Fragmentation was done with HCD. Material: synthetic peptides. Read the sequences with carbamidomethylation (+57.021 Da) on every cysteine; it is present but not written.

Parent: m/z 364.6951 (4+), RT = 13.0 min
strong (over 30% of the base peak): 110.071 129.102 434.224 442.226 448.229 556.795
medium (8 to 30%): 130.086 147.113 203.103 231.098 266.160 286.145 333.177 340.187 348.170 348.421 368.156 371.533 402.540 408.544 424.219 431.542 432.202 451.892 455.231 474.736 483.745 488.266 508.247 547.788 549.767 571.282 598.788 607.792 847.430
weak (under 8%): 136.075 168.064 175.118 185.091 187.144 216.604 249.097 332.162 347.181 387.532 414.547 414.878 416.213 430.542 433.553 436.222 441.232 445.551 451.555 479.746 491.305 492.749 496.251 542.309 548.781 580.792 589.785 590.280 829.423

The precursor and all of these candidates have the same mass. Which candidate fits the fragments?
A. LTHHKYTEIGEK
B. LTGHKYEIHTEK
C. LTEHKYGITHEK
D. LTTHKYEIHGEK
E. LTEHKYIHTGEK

E, that is, LTEHKYIHTGEK. Counting the matched b and y ions gives 5 for A, 4 for B, 9 for C, 4 for D and 12 for E.

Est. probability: 99%
What each peak is: [(110.071, "Imm-H"), (129.102, "y(1)-H2O"), (130.086, "y(1)-NH3"), (136.075, "Imm-Y"), (147.113, "y(1)"), (187.144, "a(2)"), (203.103, "internal TE-CO"), (231.098, "internal TE"), (266.160, "internal HK"), (286.145, "y(5)²⁺"), (333.177, "y(3)"), (368.156, "internal TEH"), (371.533, "y(9)³⁺"), (414.547, "y(10)³⁺"), (414.878, "y(10)³⁺ 13C"), (416.213, "y(4)-H2O"), (424.219, "y(7)²⁺"), (434.224, "y(4)"), (448.229, "y(11)³⁺"), (488.266, "y(8)²⁺"), (496.251, "internal TEHK"), (542.309, "internal HKYI"), (547.788, "y(9)-H2O²⁺"), (556.795, "y(9)²⁺"), (571.282, "y(5)"), (829.423, "y(7)-H2O"), (847.430, "y(7)")]